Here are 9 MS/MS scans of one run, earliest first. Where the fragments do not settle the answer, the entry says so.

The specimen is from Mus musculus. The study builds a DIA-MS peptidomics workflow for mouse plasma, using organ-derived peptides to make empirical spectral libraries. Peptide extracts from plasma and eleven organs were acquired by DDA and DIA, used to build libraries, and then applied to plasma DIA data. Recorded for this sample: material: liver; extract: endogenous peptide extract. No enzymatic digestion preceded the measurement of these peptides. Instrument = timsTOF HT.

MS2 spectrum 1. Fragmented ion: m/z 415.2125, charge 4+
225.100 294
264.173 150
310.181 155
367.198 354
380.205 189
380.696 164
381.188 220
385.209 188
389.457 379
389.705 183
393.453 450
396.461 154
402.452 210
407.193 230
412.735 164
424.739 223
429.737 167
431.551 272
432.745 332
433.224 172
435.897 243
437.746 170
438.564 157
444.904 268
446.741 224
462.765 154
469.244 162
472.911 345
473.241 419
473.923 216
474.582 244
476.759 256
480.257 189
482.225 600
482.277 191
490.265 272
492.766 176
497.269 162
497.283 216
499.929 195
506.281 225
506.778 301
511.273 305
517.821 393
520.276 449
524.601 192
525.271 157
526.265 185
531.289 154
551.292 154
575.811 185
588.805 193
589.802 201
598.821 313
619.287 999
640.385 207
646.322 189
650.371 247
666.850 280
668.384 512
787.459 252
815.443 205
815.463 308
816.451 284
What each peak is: [(367.198, "y3 +KYG"), (482.225, "y4 +D"), (619.287, "y5 +H"), (435.897, "y11^3"), (393.453, "y13^4 +HQ"), (225.100, "b2 +SH"), (446.741, "b8^2"), (520.276, "b9^2 +F"), (588.805, "b10^2 +H"), (646.322, "b11^2 +D"), (511.273, "b9-H2O^2"), (381.188, "internal HDK"), (407.193, "internal DKY")]
Best hit: SHQKRAPSFHDKYG [90%]
Backbone bonds with an ion: 7 of 13; Organism: Mus musculus; Measured neutral mass: 1656.821 Da; Stretches of unproven order: K4-S8, K12-G14

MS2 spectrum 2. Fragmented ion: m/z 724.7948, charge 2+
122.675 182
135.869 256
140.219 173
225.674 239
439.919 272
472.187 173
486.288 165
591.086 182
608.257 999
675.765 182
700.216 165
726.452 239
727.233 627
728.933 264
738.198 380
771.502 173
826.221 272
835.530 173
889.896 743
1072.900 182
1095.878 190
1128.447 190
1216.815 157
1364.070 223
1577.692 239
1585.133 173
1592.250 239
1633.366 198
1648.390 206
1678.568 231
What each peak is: no assignments
Best hit: not identified
Measured neutral mass: 1447.575 Da

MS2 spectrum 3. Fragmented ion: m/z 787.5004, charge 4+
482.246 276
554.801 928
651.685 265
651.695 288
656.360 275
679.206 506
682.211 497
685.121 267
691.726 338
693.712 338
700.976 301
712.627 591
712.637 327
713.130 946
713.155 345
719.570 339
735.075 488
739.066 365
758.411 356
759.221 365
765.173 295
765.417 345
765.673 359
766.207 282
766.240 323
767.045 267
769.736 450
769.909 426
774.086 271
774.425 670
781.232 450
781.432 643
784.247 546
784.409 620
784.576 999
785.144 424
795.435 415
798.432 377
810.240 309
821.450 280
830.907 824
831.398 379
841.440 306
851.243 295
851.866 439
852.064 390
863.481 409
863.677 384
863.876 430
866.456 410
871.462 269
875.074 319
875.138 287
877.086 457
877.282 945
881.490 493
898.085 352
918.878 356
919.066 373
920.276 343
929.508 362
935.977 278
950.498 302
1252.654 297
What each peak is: no assignments
Best hit: none found
Measured neutral mass: 3145.972 Da

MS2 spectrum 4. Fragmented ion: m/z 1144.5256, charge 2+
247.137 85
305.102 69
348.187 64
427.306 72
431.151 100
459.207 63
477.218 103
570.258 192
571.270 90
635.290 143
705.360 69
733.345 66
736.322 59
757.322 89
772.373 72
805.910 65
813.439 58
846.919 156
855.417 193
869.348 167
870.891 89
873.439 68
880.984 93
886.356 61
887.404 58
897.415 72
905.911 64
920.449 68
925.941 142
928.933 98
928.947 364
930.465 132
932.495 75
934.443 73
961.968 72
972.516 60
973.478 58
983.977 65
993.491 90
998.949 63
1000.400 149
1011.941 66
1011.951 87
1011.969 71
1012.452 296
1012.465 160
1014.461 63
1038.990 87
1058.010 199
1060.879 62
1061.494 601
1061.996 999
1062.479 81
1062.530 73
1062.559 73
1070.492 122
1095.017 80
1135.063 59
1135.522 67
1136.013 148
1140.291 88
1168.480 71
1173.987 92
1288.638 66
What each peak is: no assignments
Best hit: no confident match
Measured neutral mass: 2287.037 Da

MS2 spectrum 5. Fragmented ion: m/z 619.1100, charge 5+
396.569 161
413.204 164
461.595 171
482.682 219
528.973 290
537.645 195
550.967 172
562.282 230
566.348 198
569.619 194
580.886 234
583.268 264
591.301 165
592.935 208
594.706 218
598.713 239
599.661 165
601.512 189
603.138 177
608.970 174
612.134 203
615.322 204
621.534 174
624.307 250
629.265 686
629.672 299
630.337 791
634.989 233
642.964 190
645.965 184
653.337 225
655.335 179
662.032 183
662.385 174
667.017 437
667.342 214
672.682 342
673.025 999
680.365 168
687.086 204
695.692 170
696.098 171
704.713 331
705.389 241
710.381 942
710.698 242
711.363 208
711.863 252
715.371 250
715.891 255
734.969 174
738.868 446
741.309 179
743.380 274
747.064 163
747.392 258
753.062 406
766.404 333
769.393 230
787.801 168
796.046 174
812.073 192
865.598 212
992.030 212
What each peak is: no assignments
Best hit: unidentified
Measured neutral mass: 3090.514 Da

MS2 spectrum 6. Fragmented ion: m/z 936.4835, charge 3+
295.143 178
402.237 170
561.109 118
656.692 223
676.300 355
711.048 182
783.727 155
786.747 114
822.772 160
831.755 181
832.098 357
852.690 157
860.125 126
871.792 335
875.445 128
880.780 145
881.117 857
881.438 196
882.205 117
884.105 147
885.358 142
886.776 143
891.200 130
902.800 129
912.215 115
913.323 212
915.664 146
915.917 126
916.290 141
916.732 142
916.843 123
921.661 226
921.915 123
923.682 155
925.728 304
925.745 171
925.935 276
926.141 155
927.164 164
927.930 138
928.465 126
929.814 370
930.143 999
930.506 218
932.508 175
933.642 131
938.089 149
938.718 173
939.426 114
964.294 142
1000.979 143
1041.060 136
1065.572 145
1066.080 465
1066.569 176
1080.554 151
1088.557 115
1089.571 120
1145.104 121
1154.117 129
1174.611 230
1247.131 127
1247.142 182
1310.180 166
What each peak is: no assignments
Best hit: not identified
Measured neutral mass: 2806.429 Da

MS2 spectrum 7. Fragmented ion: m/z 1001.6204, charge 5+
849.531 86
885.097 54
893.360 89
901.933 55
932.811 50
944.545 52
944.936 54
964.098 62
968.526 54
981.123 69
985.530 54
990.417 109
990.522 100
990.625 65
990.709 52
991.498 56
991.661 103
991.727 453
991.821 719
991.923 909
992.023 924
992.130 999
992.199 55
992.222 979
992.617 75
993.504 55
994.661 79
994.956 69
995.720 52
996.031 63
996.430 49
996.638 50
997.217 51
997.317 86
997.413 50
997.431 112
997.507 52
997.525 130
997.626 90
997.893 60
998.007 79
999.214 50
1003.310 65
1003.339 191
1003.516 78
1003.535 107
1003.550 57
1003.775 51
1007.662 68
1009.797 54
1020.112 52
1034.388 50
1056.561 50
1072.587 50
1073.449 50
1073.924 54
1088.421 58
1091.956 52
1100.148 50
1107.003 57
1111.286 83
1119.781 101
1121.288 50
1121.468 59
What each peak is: no assignments
Best hit: no peptide assigned
Measured neutral mass: 5003.066 Da

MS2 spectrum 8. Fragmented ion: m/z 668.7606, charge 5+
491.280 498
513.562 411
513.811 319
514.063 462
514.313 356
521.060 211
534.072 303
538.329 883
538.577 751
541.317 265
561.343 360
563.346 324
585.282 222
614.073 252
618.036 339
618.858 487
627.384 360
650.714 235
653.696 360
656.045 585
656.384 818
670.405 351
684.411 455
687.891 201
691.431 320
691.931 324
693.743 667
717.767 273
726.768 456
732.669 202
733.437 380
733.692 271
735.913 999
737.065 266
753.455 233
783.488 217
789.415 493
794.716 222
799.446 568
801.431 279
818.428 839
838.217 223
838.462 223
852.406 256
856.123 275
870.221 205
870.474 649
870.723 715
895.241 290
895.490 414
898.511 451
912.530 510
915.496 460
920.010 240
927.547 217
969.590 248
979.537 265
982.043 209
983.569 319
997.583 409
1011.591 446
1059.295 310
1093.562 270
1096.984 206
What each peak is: no assignments
Best hit: no confident match
Measured neutral mass: 3338.767 Da

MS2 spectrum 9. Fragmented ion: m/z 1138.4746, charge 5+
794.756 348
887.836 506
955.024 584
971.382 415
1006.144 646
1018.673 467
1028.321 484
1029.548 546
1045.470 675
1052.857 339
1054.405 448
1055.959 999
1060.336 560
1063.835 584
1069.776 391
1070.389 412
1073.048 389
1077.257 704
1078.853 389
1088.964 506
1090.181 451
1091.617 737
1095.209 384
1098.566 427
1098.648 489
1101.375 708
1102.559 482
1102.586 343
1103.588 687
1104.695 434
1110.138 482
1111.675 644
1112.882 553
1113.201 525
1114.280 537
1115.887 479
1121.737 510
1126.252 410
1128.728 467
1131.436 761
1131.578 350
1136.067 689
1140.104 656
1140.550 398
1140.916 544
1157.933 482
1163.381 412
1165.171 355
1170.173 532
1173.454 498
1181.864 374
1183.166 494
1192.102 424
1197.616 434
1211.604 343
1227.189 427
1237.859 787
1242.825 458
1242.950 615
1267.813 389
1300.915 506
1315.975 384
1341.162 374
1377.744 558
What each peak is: no assignments
Best hit: no reliable match
Measured neutral mass: 5687.337 Da